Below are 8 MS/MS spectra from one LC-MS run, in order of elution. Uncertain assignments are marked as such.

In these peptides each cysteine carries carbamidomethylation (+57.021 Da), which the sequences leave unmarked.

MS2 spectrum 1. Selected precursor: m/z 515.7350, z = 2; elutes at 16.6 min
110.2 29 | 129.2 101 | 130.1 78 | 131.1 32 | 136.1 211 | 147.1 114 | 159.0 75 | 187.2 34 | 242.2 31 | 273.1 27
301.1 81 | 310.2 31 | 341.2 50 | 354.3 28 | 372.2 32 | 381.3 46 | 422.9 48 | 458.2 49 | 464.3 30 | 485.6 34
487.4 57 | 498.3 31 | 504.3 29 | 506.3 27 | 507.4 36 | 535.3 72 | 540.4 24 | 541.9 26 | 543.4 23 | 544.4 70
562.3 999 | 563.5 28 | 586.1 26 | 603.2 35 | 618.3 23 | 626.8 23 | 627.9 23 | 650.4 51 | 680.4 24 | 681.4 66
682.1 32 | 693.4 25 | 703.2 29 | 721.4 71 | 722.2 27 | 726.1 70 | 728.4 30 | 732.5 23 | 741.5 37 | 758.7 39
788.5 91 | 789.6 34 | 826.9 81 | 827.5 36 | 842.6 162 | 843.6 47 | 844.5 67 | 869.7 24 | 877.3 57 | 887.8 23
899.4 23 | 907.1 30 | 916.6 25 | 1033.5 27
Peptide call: DAYHYAYK
Confidence: 99%
Fragment ions:
110.2 29 "immonium H" | 129.2 101 "y1-H2O" | 130.1 78 "?" | 131.1 32 "?" | 136.1 211 "immonium Y" | 147.1 114 "y1" | 159.0 75 "?" | 187.2 34 "b2" | 242.2 31 "?" | 273.1 27 "?"
301.1 81 "?" | 310.2 31 "y2" | 341.2 50 "?" | 354.3 28 "?" | 372.2 32 "?" | 381.3 46 "y3" | 422.9 48 "?" | 458.2 49 "?" | 464.3 30 "?" | 485.6 34 "?"
487.4 57 "b4" | 498.3 31 "?" | 504.3 29 "?" | 506.3 27 "?" | 507.4 36 "?" | 535.3 72 "?" | 540.4 24 "?" | 541.9 26 "?" | 543.4 23 "?" | 544.4 70 "y4"
562.3 999 "?" | 563.5 28 "?" | 586.1 26 "?" | 603.2 35 "?" | 618.3 23 "?" | 626.8 23 "?" | 627.9 23 "?" | 650.4 51 "b5" | 680.4 24 "?" | 681.4 66 "y5"
682.1 32 "?" | 693.4 25 "a6" | 703.2 29 "?" | 721.4 71 "b6" | 722.2 27 "?" | 726.1 70 "?" | 728.4 30 "?" | 732.5 23 "?" | 741.5 37 "?" | 758.7 39 "?"
788.5 91 "?" | 789.6 34 "?" | 826.9 81 "?" | 827.5 36 "y6-NH3" | 842.6 162 "?" | 843.6 47 "?" | 844.5 67 "y6" | 869.7 24 "?" | 877.3 57 "?" | 887.8 23 "?"
899.4 23 "?" | 907.1 30 "?" | 916.6 25 "?" | 1033.5 27 "?"

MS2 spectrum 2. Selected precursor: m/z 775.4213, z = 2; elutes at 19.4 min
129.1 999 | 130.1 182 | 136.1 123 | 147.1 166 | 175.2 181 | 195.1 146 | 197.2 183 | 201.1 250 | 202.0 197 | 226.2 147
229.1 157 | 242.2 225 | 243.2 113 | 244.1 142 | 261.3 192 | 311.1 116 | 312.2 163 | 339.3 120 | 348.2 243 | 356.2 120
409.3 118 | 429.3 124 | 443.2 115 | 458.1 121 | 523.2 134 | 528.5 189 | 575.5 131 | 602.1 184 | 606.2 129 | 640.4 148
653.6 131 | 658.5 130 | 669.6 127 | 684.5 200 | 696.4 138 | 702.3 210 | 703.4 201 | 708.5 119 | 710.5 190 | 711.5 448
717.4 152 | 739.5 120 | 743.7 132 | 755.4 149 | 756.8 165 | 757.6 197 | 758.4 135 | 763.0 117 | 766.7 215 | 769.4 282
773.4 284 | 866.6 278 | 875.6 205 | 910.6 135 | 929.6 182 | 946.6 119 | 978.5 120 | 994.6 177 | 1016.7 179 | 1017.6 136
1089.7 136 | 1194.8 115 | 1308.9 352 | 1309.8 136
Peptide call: KINSLQYNQLSNK
Confidence: 99%
Fragment ions:
129.1 999 "y1-H2O" | 130.1 182 "?" | 136.1 123 "immonium Y" | 147.1 166 "y1" | 175.2 181 "?" | 195.1 146 "?" | 197.2 183 "?" | 201.1 250 "?" | 202.0 197 "?" | 226.2 147 "?"
229.1 157 "?" | 242.2 225 "b2" | 243.2 113 "?" | 244.1 142 "y2-NH3" | 261.3 192 "y2" | 311.1 116 "?" | 312.2 163 "?" | 339.3 120 "b3-NH3" | 348.2 243 "y3" | 356.2 120 "b3"
409.3 118 "?" | 429.3 124 "?" | 443.2 115 "b4" | 458.1 121 "?" | 523.2 134 "?" | 528.5 189 "a5" | 575.5 131 "?" | 602.1 184 "?" | 606.2 129 "?" | 640.4 148 "?"
653.6 131 "?" | 658.5 130 "?" | 669.6 127 "?" | 684.5 200 "b6" | 696.4 138 "?" | 702.3 210 "?" | 703.4 201 "?" | 708.5 119 "?" | 710.5 190 "?" | 711.5 448 "y12^2"
717.4 152 "?" | 739.5 120 "?" | 743.7 132 "?" | 755.4 149 "?" | 756.8 165 "?" | 757.6 197 "?" | 758.4 135 "?" | 763.0 117 "?" | 766.7 215 "precursor-H2O^2" | 769.4 282 "?"
773.4 284 "?" | 866.6 278 "y7" | 875.6 205 "?" | 910.6 135 "?" | 929.6 182 "?" | 946.6 119 "?" | 978.5 120 "?" | 994.6 177 "y8" | 1016.7 179 "?" | 1017.6 136 "?"
1089.7 136 "b9" | 1194.8 115 "y10" | 1308.9 352 "y11" | 1309.8 136 "y11 13C"

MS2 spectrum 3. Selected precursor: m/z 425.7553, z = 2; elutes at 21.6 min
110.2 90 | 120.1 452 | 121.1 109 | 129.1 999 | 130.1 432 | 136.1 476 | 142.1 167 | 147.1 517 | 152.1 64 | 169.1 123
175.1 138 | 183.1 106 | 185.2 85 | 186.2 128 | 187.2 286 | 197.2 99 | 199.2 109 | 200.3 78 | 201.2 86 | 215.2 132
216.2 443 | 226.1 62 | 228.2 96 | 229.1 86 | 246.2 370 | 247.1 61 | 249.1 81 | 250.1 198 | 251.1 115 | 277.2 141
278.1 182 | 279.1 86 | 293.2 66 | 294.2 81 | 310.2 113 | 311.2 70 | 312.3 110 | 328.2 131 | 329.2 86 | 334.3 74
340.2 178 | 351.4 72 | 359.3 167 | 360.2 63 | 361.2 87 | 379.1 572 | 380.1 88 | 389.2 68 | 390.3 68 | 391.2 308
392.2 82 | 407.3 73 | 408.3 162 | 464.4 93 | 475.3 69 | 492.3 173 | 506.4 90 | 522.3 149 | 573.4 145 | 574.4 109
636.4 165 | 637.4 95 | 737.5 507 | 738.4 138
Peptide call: ITNYLVK
Confidence: 99%
Fragment ions:
110.2 90 "?" | 120.1 452 "?" | 121.1 109 "?" | 129.1 999 "y1-H2O" | 130.1 432 "?" | 136.1 476 "immonium Y" | 142.1 167 "?" | 147.1 517 "y1" | 152.1 64 "?" | 169.1 123 "?"
175.1 138 "?" | 183.1 106 "?" | 185.2 85 "?" | 186.2 128 "?" | 187.2 286 "a2" | 197.2 99 "b2-H2O" | 199.2 109 "?" | 200.3 78 "?" | 201.2 86 "?" | 215.2 132 "b2"
216.2 443 "?" | 226.1 62 "?" | 228.2 96 "y2-H2O" | 229.1 86 "?" | 246.2 370 "y2" | 247.1 61 "?" | 249.1 81 "?" | 250.1 198 "?" | 251.1 115 "?" | 277.2 141 "?"
278.1 182 "?" | 279.1 86 "?" | 293.2 66 "?" | 294.2 81 "?" | 310.2 113 "?" | 311.2 70 "?" | 312.3 110 "b3-NH3" | 328.2 131 "?" | 329.2 86 "b3" | 334.3 74 "?"
340.2 178 "?" | 351.4 72 "?" | 359.3 167 "y3" | 360.2 63 "?" | 361.2 87 "?" | 379.1 572 "?" | 380.1 88 "?" | 389.2 68 "?" | 390.3 68 "?" | 391.2 308 "?"
392.2 82 "?" | 407.3 73 "?" | 408.3 162 "?" | 464.4 93 "?" | 475.3 69 "b4-NH3" | 492.3 173 "b4" | 506.4 90 "?" | 522.3 149 "y4" | 573.4 145 "?" | 574.4 109 "?"
636.4 165 "y5" | 637.4 95 "?" | 737.5 507 "y6" | 738.4 138 "y6 13C"

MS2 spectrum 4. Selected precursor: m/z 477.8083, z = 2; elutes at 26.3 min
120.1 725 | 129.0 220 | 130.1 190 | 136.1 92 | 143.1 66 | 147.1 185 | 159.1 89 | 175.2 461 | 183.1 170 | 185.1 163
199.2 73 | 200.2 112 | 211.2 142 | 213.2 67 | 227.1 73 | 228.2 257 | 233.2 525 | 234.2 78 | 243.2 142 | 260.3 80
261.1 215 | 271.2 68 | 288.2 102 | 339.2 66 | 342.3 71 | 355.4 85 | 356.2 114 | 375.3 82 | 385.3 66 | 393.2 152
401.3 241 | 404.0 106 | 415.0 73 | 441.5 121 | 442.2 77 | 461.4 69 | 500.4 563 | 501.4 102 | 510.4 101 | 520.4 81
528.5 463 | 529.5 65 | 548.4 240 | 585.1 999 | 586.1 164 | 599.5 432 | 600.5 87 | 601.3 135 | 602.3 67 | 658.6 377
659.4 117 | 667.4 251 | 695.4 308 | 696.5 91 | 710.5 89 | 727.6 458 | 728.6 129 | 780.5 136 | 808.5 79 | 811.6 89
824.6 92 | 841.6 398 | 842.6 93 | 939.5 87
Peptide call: INQVVLIR
Confidence: 99%
Fragment ions:
120.1 725 "?" | 129.0 220 "?" | 130.1 190 "?" | 136.1 92 "?" | 143.1 66 "?" | 147.1 185 "?" | 159.1 89 "?" | 175.2 461 "y1" | 183.1 170 "?" | 185.1 163 "?"
199.2 73 "?" | 200.2 112 "a2" | 211.2 142 "b2-NH3" | 213.2 67 "?" | 227.1 73 "?" | 228.2 257 "b2" | 233.2 525 "?" | 234.2 78 "?" | 243.2 142 "?" | 260.3 80 "?"
261.1 215 "?" | 271.2 68 "y2-NH3" | 288.2 102 "y2" | 339.2 66 "b3-NH3" | 342.3 71 "?" | 355.4 85 "?" | 356.2 114 "b3" | 375.3 82 "?" | 385.3 66 "?" | 393.2 152 "?"
401.3 241 "y3" | 404.0 106 "?" | 415.0 73 "?" | 441.5 121 "?" | 442.2 77 "?" | 461.4 69 "?" | 500.4 563 "y4" | 501.4 102 "y4 13C" | 510.4 101 "?" | 520.4 81 "?"
528.5 463 "?" | 529.5 65 "?" | 548.4 240 "?" | 585.1 999 "?" | 586.1 164 "?" | 599.5 432 "y5" | 600.5 87 "y5 13C" | 601.3 135 "?" | 602.3 67 "?" | 658.6 377 "?"
659.4 117 "?" | 667.4 251 "b6" | 695.4 308 "?" | 696.5 91 "?" | 710.5 89 "y6-NH3" | 727.6 458 "y6" | 728.6 129 "y6 13C" | 780.5 136 "b7" | 808.5 79 "?" | 811.6 89 "?"
824.6 92 "y7-NH3" | 841.6 398 "y7" | 842.6 93 "y7 13C" | 939.5 87 "?"

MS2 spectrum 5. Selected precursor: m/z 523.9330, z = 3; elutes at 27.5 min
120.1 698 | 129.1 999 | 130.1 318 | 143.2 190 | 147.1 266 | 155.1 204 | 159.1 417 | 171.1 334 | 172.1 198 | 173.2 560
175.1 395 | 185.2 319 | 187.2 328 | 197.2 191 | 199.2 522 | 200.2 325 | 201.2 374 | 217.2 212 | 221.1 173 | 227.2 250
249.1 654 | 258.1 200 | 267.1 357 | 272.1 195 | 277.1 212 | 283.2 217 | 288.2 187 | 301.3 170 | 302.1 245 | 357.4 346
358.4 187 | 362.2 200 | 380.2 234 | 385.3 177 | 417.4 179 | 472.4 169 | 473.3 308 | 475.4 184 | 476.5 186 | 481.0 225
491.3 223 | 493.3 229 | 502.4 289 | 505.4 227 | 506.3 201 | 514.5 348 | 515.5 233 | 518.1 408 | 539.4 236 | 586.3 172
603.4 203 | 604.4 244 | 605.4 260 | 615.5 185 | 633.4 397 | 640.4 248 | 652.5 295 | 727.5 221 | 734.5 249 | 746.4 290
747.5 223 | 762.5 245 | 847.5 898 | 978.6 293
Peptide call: EHILVMDEWNKR
Confidence: 99%
Fragment ions:
120.1 698 "?" | 129.1 999 "?" | 130.1 318 "?" | 143.2 190 "?" | 147.1 266 "?" | 155.1 204 "?" | 159.1 417 "immonium W" | 171.1 334 "?" | 172.1 198 "?" | 173.2 560 "?"
175.1 395 "y1" | 185.2 319 "?" | 187.2 328 "?" | 197.2 191 "?" | 199.2 522 "?" | 200.2 325 "?" | 201.2 374 "?" | 217.2 212 "?" | 221.1 173 "?" | 227.2 250 "?"
249.1 654 "?" | 258.1 200 "?" | 267.1 357 "b2" | 272.1 195 "?" | 277.1 212 "?" | 283.2 217 "?" | 288.2 187 "?" | 301.3 170 "?" | 302.1 245 "?" | 357.4 346 "?"
358.4 187 "?" | 362.2 200 "b6^2 or b3-H2O" | 380.2 234 "b3" | 385.3 177 "?" | 417.4 179 "y3" | 472.4 169 "?" | 473.3 308 "?" | 475.4 184 "?" | 476.5 186 "?" | 481.0 225 "?"
491.3 223 "?" | 493.3 229 "b4" | 502.4 289 "?" | 505.4 227 "?" | 506.3 201 "?" | 514.5 348 "?" | 515.5 233 "?" | 518.1 408 "precursor-H2O^3" | 539.4 236 "y8^2" | 586.3 172 "?"
603.4 203 "y4" | 604.4 244 "?" | 605.4 260 "?" | 615.5 185 "?" | 633.4 397 "?" | 640.4 248 "?" | 652.5 295 "y10^2" | 727.5 221 "?" | 734.5 249 "?" | 746.4 290 "?"
747.5 223 "?" | 762.5 245 "?" | 847.5 898 "y6" | 978.6 293 "y7"

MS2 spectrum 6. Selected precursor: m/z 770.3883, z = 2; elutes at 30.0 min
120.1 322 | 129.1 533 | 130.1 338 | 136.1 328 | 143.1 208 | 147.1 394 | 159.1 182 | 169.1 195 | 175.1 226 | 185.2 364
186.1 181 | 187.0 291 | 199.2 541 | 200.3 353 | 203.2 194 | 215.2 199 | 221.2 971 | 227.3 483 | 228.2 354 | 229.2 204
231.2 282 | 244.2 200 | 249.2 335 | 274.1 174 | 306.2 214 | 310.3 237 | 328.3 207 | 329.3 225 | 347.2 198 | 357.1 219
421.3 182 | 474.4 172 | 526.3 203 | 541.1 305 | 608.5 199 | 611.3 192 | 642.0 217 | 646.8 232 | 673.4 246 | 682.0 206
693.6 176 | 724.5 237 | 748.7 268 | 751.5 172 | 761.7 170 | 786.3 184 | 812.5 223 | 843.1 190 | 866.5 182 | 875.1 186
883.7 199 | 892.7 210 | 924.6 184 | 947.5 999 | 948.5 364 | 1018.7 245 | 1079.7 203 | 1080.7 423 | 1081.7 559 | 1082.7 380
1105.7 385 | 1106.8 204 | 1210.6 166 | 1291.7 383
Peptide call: TFGESAPAEDLFKK
Confidence: 99%
Fragment ions:
120.1 322 "immonium F" | 129.1 533 "y1-H2O" | 130.1 338 "?" | 136.1 328 "?" | 143.1 208 "?" | 147.1 394 "y1" | 159.1 182 "?" | 169.1 195 "?" | 175.1 226 "?" | 185.2 364 "?"
186.1 181 "?" | 187.0 291 "?" | 199.2 541 "?" | 200.3 353 "?" | 203.2 194 "?" | 215.2 199 "?" | 221.2 971 "a2" | 227.3 483 "?" | 228.2 354 "?" | 229.2 204 "?"
231.2 282 "b2-H2O" | 244.2 200 "?" | 249.2 335 "b2" | 274.1 174 "?" | 306.2 214 "b3" | 310.3 237 "?" | 328.3 207 "?" | 329.3 225 "?" | 347.2 198 "?" | 357.1 219 "?"
421.3 182 "?" | 474.4 172 "y8^2" | 526.3 203 "?" | 541.1 305 "?" | 608.5 199 "?" | 611.3 192 "?" | 642.0 217 "?" | 646.8 232 "?" | 673.4 246 "?" | 682.0 206 "?"
693.6 176 "?" | 724.5 237 "?" | 748.7 268 "?" | 751.5 172 "?" | 761.7 170 "precursor-H2O^2" | 786.3 184 "?" | 812.5 223 "?" | 843.1 190 "?" | 866.5 182 "?" | 875.1 186 "?"
883.7 199 "?" | 892.7 210 "?" | 924.6 184 "?" | 947.5 999 "y8" | 948.5 364 "y8 13C" | 1018.7 245 "y9" | 1079.7 203 "?" | 1080.7 423 "?" | 1081.7 559 "?" | 1082.7 380 "?"
1105.7 385 "y10" | 1106.8 204 "y10 13C" | 1210.6 166 "?" | 1291.7 383 "y12"

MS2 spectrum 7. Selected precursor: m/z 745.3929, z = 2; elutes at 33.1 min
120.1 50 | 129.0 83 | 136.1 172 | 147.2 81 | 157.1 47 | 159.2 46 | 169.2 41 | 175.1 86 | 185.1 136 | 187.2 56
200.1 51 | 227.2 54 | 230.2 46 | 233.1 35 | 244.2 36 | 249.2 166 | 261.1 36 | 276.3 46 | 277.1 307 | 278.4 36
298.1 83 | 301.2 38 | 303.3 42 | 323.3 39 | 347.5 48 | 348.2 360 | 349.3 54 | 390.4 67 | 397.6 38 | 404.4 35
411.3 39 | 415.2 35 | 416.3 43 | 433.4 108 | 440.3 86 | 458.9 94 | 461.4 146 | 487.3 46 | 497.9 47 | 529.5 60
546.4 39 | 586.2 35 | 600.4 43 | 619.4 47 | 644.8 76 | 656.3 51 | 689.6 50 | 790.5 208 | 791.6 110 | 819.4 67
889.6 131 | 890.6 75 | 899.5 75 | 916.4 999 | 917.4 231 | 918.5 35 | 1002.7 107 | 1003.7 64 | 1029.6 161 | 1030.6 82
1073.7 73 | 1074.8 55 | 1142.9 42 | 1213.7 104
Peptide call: YLALLPYTDQHR
Confidence: 99%
Fragment ions:
120.1 50 "?" | 129.0 83 "?" | 136.1 172 "?" | 147.2 81 "?" | 157.1 47 "y1-H2O" | 159.2 46 "?" | 169.2 41 "?" | 175.1 86 "y1" | 185.1 136 "?" | 187.2 56 "?"
200.1 51 "?" | 227.2 54 "?" | 230.2 46 "?" | 233.1 35 "?" | 244.2 36 "?" | 249.2 166 "a2" | 261.1 36 "?" | 276.3 46 "?" | 277.1 307 "b2" | 278.4 36 "?"
298.1 83 "?" | 301.2 38 "?" | 303.3 42 "?" | 323.3 39 "?" | 347.5 48 "?" | 348.2 360 "b3" | 349.3 54 "?" | 390.4 67 "?" | 397.6 38 "?" | 404.4 35 "?"
411.3 39 "?" | 415.2 35 "?" | 416.3 43 "?" | 433.4 108 "a4" | 440.3 86 "y3" | 458.9 94 "y7^2" | 461.4 146 "b4" | 487.3 46 "?" | 497.9 47 "?" | 529.5 60 "?"
546.4 39 "a5" | 586.2 35 "?" | 600.4 43 "?" | 619.4 47 "?" | 644.8 76 "?" | 656.3 51 "y5" | 689.6 50 "?" | 790.5 208 "?" | 791.6 110 "?" | 819.4 67 "y6"
889.6 131 "?" | 890.6 75 "?" | 899.5 75 "y7-NH3" | 916.4 999 "y7" | 917.4 231 "y7 13C" | 918.5 35 "?" | 1002.7 107 "?" | 1003.7 64 "?" | 1029.6 161 "y8" | 1030.6 82 "y8 13C"
1073.7 73 "?" | 1074.8 55 "?" | 1142.9 42 "?" | 1213.7 104 "y10"

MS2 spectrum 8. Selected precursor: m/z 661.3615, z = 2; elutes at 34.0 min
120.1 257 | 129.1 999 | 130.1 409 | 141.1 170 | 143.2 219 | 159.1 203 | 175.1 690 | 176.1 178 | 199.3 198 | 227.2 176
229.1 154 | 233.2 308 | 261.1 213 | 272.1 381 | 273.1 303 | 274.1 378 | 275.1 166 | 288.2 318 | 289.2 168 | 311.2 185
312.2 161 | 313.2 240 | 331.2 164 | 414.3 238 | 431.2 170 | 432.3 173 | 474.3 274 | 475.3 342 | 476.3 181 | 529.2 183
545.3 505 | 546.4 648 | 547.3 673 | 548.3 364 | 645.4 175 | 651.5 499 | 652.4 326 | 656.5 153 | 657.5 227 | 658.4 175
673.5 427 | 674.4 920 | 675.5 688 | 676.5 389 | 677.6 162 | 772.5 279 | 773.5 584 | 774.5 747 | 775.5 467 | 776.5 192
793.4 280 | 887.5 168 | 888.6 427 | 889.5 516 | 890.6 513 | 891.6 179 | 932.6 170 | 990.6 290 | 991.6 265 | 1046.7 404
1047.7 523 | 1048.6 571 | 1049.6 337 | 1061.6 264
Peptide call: IFESSLFTHIK
Confidence: 50%
Runners-up: MSRICQITGKK [10%]
Fragment ions (best match):
120.1 257 "immonium F" | 129.1 999 "y1-H2O" | 130.1 409 "?" | 141.1 170 "?" | 143.2 219 "?" | 159.1 203 "?" | 175.1 690 "?" | 176.1 178 "?" | 199.3 198 "?" | 227.2 176 "?"
229.1 154 "?" | 233.2 308 "a2" | 261.1 213 "b2" | 272.1 381 "?" | 273.1 303 "?" | 274.1 378 "?" | 275.1 166 "?" | 288.2 318 "?" | 289.2 168 "?" | 311.2 185 "?"
312.2 161 "?" | 313.2 240 "?" | 331.2 164 "?" | 414.3 238 "?" | 431.2 170 "?" | 432.3 173 "?" | 474.3 274 "?" | 475.3 342 "?" | 476.3 181 "?" | 529.2 183 "?"
545.3 505 "?" | 546.4 648 "?" | 547.3 673 "?" | 548.3 364 "?" | 645.4 175 "y5" | 651.5 499 "?" | 652.4 326 "?" | 656.5 153 "?" | 657.5 227 "?" | 658.4 175 "?"
673.5 427 "?" | 674.4 920 "?" | 675.5 688 "?" | 676.5 389 "?" | 677.6 162 "?" | 772.5 279 "?" | 773.5 584 "?" | 774.5 747 "?" | 775.5 467 "?" | 776.5 192 "?"
793.4 280 "?" | 887.5 168 "?" | 888.6 427 "?" | 889.5 516 "?" | 890.6 513 "?" | 891.6 179 "?" | 932.6 170 "y8" | 990.6 290 "?" | 991.6 265 "?" | 1046.7 404 "?"
1047.7 523 "?" | 1048.6 571 "?" | 1049.6 337 "?" | 1061.6 264 "y9"

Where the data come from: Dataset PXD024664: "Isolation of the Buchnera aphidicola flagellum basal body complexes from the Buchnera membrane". Taxonomy: Buchnera aphidicola str. APS (Acyrthosiphon pisum). Buchnera cells isolated from pea aphids, lysed (lysozyme, EDTA, Triton, DNase), pH 10, 5000g spins, 30,000g pellet in TET buffer; SDS-PAGE bands excised; C18 nanoLC-MS/MS on Orbitrap Fusion, HCD; SEQUEST/Proteome Discoverer. Sample conditions: strain: APS (symbiont of Acyrthosiphon pisum); material: Buchnera cells isolated from pea aphids; host: Acyrthosiphon pisum line LSR1, 4th instar. The proteins were cleaved with trypsin. The mass spectrometer was Orbitrap Fusion. Fragment tolerance: 0.5 m/z.